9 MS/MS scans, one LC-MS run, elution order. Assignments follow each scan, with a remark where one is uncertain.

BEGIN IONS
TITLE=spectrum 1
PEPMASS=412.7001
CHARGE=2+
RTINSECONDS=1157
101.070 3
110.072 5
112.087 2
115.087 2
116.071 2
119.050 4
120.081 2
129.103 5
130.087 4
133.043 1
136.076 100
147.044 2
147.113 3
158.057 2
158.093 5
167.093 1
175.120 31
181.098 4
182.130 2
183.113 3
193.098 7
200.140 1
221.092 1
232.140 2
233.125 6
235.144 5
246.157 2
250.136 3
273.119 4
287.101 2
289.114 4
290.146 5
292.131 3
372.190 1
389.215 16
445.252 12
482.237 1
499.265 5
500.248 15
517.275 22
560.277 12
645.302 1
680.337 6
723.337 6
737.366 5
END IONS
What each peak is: Imm-Q = 101.070 | Imm-R-NH3 = 112.087 | Imm-Y = 136.076 | y1-NH3 = 158.093 | y1 = 175.120 | internal GY-CO = 193.098 | internal GY = 221.092 | y4-H2O++ = 250.136 | y2-NH3 = 273.119 | y2 = 290.146 | internal YQ = 292.131 | y3-NH3 = 372.190 | y3 = 389.215 | y4-H2O = 499.265 | y4-NH3 = 500.248 | y4 = 517.275 | y5 = 680.337 | y6 = 737.366
Candidate: SGYQVDR, 0.99

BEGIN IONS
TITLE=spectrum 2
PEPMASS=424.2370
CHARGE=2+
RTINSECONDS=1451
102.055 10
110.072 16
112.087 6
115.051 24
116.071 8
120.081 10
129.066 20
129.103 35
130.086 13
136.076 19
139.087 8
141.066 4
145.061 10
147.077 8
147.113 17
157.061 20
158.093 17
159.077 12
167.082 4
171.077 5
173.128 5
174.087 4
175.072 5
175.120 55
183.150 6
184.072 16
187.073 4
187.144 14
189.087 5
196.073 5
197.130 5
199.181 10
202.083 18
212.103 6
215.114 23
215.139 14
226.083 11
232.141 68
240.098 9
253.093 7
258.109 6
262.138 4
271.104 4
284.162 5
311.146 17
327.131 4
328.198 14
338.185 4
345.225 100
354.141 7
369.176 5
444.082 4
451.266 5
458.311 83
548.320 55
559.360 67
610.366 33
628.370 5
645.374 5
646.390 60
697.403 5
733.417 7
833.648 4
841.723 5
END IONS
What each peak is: Imm-R-NH3 = 112.087 | b2 = 115.051 | internal GS = 145.061 | internal SS-CO = 147.077 | internal SS-H2O = 157.061 | y1-NH3 = 158.093 | internal ST-H2O = 171.077 | a3 = 174.087 | internal SS = 175.072 | y1 = 175.120 | b3-H2O = 184.072 | internal TL-CO = 187.144 | internal ST = 189.087 | internal TL-H2O = 197.130 | b3 = 202.083 | y2-NH3 = 215.114 | internal TL = 215.139 | y2 = 232.141 | b4-H2O = 271.104 | y3-NH3 = 328.198 | y3 = 345.225 | y4 = 458.311 | y5 = 559.360 | y6 = 646.390 | y7 = 733.417
Candidate: GGSSTLIGR, 0.99

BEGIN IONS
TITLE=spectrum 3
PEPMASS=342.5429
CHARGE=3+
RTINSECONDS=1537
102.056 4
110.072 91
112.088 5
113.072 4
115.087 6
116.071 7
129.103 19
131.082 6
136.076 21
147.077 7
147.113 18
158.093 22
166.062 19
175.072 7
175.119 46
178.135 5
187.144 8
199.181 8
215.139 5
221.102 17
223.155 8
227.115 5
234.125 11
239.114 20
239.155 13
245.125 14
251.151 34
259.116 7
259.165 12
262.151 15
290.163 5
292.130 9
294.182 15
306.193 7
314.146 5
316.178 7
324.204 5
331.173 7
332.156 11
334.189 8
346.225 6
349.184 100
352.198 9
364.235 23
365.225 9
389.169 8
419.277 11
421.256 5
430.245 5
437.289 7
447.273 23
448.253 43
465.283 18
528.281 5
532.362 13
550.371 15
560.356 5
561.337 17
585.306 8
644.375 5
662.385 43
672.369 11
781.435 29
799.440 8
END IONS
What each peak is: Imm-H = 110.072 | Imm-R-NH3 = 112.088 | internal SS-CO = 147.077 | y1-NH3 = 158.093 | internal SS = 175.072 | y1 = 175.119 | internal TI-CO = 187.144 | a2 = 199.181 | internal TI = 215.139 | internal HT-H2O = 221.102 | internal IH-CO = 223.155 | internal HT = 239.114 | y2-NH3 = 245.125 | internal IH = 251.151 | y2 = 262.151 | y3-H2O = 331.173 | y3-NH3 = 332.156 | internal IHT-H2O = 334.189 | b3-H2O = 346.225 | y3 = 349.184 | internal IHT = 352.198 | b3 = 364.235 | y4-H2O = 430.245 | a4 = 437.289 | b4-H2O = 447.273 | y4 = 448.253 | b4 = 465.283 | b5-H2O = 560.356 | y5 = 561.337 | y6-H2O = 644.375 | y6 = 662.385 | y7-H2O = 781.435 | y7 = 799.440
Candidate: LIHTIVSSR, 0.99

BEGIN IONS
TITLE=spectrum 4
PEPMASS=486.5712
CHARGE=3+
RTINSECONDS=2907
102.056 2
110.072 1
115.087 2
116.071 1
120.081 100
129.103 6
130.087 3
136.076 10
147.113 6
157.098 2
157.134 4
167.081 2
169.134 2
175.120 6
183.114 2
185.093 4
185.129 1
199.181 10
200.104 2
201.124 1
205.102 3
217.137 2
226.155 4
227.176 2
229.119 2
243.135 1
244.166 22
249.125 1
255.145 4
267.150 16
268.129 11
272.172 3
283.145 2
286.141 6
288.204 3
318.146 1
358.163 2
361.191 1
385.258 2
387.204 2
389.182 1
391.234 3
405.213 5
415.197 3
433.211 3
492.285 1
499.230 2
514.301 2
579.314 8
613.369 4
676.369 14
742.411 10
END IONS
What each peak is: Imm-E = 102.056 | Imm-F = 120.081 | Imm-Y = 136.076 | a2 = 157.134 | y1 = 175.120 | b2 = 185.129 | y2 = 288.204
Candidate: AIYFEGDSGTELR, 0.45 / ALYFEGDSGTELR, 0.45

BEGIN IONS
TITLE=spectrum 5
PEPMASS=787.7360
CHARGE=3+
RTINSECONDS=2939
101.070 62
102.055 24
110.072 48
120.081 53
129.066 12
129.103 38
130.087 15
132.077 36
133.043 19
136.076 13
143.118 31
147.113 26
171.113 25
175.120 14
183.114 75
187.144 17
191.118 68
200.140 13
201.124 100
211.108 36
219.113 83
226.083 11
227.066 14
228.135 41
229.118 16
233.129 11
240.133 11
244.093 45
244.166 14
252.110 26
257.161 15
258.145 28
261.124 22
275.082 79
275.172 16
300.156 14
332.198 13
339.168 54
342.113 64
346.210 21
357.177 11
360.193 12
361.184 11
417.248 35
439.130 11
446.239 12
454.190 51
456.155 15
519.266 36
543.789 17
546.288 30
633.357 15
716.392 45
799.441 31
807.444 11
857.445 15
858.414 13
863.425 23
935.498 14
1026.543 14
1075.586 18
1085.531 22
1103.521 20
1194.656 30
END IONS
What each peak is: Imm-Q = 101.070 | a1 = 102.055 | Imm-H = 110.072 | y1-H2O = 129.103 | y1-NH3 = 130.087 | y1 = 147.113 | a2 = 201.124 | b2-H2O = 211.108 | b2 = 229.118 | y2-H2O = 257.161 | y2-NH3 = 258.145 | y2 = 275.172 | internal GIE = 300.156 | b3-H2O = 339.168 | y3 = 346.210 | b3 = 357.177 | y4 = 417.248 | b4-H2O = 454.190 | y5 = 546.288 | y7 = 716.392 | y8 = 863.425 | b10-H2O = 1085.531 | y12-CH4SO = 1194.656
Candidate: EVQDLGPLHNPANIM(ox)GIEAAQK, 0.90

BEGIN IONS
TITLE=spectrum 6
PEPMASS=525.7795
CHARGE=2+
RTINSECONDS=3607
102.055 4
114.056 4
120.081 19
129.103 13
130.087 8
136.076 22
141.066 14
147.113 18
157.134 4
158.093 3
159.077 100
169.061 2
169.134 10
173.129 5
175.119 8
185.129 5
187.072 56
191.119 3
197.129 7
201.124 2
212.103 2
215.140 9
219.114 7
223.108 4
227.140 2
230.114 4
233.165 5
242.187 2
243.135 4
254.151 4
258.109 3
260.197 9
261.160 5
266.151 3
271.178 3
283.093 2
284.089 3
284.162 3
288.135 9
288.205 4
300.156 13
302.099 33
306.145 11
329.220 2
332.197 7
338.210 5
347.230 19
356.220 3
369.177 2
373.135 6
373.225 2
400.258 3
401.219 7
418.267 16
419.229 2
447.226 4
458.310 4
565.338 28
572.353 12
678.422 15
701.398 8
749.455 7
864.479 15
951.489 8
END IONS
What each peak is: Imm-F = 120.081 | y1-H2O = 129.103 | y1-NH3 = 130.087 | y1 = 147.113 | internal AL-CO = 157.134 | a2 = 159.077 | b2-H2O = 169.061 | internal SL-CO = 173.129 | internal AL = 185.129 | b2 = 187.072 | internal FA-CO = 191.119 | internal SL = 201.124 | internal FA = 219.114 | internal LF-CO = 233.165 | y2-H2O = 242.187 | internal ADA = 258.109 | y2 = 260.197 | internal LF = 261.160 | b3-H2O = 284.089 | internal FAS-H2O = 288.135 | internal DAL = 300.156 | b3 = 302.099 | internal FAS = 306.145 | y3-H2O = 329.220 | internal ALF = 332.197 | y3 = 347.230 | b4 = 373.135 | y4-H2O = 400.258 | y4 = 418.267 | internal LFAS = 419.229 | internal DALF = 447.226 | y5 = 565.338 | y6 = 678.422 | y7 = 749.455 | y8 = 864.479
Candidate: DADALFASLK, 0.99
Probably co-isolated: ELLAPVSYENGILR, 3+, precursor 525.29. Ions: y1 = 175.119 | b2 = 243.135 | y2 = 288.205 | b3 = 356.220 | y4 = 458.310 | y5 = 572.353 | y6 = 701.398 | y8 = 951.489

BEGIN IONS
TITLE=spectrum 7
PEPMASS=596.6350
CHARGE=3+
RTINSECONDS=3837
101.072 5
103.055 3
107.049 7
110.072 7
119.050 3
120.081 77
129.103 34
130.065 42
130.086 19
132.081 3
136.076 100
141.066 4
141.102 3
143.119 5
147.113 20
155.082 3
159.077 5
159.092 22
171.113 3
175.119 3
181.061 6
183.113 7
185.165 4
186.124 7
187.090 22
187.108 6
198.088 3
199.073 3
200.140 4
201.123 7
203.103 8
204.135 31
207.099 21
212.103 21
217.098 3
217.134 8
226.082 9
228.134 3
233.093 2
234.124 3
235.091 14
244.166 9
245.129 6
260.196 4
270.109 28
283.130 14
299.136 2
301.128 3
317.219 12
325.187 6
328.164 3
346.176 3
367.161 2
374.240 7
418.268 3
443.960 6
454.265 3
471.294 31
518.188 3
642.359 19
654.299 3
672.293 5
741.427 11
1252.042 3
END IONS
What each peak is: Imm-F = 120.081 | y1-H2O = 129.103 | y1-NH3 = 130.086 | y1 = 147.113 | a2 = 235.091 | y2 = 260.196 | internal PGD = 270.109 | internal PNI = 325.187 | internal PFT-H2O = 328.164 | internal PFT = 346.176 | internal PGDP = 367.161 | y3 = 374.240 | y4-NH3 = 454.265 | y4 = 471.294 | y6 = 642.359 | y7 = 741.427
Candidate: MMPGDPFTGLVGNPNIK, 0.90

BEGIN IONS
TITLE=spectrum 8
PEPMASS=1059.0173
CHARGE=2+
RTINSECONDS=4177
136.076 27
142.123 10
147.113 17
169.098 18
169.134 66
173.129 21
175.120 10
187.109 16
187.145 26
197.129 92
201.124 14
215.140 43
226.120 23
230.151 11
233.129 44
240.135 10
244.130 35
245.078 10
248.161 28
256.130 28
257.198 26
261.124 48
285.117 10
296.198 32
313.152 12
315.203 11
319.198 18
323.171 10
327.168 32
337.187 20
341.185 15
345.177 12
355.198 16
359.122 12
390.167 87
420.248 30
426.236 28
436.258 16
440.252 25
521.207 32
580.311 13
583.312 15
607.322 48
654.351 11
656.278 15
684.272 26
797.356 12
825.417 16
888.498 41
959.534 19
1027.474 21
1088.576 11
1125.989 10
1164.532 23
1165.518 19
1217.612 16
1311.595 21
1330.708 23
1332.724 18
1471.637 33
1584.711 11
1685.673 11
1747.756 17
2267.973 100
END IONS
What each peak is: Imm-Y = 136.076 | y1 = 175.120 | y5 = 607.322 | y8 = 888.498 | y9 = 959.534 | y10 = 1088.576 | y11 = 1217.612 | y12 = 1330.708
Candidate: EWDENILEEAPAIPTAYR, 0.90

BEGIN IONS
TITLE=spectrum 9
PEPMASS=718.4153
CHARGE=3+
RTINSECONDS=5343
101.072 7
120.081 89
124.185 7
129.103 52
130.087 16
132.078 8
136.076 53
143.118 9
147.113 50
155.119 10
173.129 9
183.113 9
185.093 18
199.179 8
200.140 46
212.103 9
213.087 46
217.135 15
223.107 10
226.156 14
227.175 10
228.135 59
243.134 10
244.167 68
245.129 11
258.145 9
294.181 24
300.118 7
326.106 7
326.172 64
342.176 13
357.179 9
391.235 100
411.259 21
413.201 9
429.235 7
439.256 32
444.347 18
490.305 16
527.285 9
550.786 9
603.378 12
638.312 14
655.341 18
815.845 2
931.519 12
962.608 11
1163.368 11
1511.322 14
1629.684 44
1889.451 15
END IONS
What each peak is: Imm-F = 120.081 | y1-H2O = 129.103 | y1-NH3 = 130.087 | y1 = 147.113 | a2 = 200.140 | b2 = 228.135 | internal VAS = 258.145 | y2 = 294.181 | internal SPD = 300.118 | internal PDL = 326.172 | b3 = 342.176 | internal NLE = 357.179 | y3 = 391.235 | internal LSPD = 413.201 | internal PDLI = 439.256 | y4 = 490.305 | y5 = 603.378 | b6-NH3 = 638.312 | b6 = 655.341
Candidate: NLNLEAVASLSPDLILVPFK, 0.90

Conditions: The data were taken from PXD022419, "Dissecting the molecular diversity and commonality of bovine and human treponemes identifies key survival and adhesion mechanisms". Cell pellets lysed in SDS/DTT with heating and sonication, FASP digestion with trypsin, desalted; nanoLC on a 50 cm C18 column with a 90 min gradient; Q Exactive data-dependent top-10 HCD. Sample details: material: cell pellet. Proteins were digested with trypsin. Note that the instrument was Q Exactive.